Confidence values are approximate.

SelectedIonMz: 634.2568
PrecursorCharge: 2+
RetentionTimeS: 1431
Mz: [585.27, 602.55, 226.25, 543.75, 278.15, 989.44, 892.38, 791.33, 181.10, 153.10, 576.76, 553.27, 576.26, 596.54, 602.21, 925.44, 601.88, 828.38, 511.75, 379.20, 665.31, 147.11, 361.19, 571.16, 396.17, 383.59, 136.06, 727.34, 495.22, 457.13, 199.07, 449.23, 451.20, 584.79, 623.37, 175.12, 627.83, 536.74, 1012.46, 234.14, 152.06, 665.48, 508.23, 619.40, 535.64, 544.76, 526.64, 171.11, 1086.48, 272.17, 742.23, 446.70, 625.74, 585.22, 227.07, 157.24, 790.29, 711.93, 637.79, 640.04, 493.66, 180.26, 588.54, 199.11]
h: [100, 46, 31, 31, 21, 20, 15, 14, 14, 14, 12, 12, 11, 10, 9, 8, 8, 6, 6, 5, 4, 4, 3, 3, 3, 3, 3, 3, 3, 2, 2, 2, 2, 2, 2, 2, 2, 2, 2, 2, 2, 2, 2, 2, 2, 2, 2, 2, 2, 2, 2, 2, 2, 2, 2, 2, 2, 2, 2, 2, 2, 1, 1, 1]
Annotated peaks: 175.12 y(1) +R, 451.20 y(3) +EM(ox), 791.33 y(6) +PQD, 396.17 y(6)²⁺, 892.38 y(7) +T, 446.70 y(7)²⁺, 989.44 y(8) +P, 495.22 y(8)²⁺, 1086.48 y(9) +P, 543.75 y(9)²⁺, 727.34 y(6)-CH4SO, 828.38 y(7)-CH4SO, 925.44 y(8)-CH4SO, 511.75 y(9)-CH4SO²⁺, 181.10 b(2)-H3PO4, 278.15 b(3)-H3PO4, 379.20 b(4)-H3PO4, 585.27 precursor-H3PO4²⁺, 625.74 precursor-NH3²⁺, 171.11 int(PT-CO), 199.11 int(PT)
Suggested sequence: T(ph)PPTPQDEM(ox)R
Assignment confidence: 99%
Not ruled out: none in contention
PTMs: phosphorylation on T1 and oxidation on M9; Precursor error: +3.1 ppm; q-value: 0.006; Precursor neutral mass: 1266.499 Da; Residues whose order the peaks leave open: P5-D7, E8-M9

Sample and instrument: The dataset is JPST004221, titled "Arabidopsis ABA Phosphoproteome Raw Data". Taxonomy: Arabidopsis thaliana. The sample: strain: Col-0; genotype: wild type; material: shoot; treatment: abscisic acid (ABA); dose: 50 µM; time: 90 min; extract: phosphopeptide enrichment (HAMMOC). The enzyme used for digestion was trypsin. Data were collected with HCD fragmentation on Q Exactive.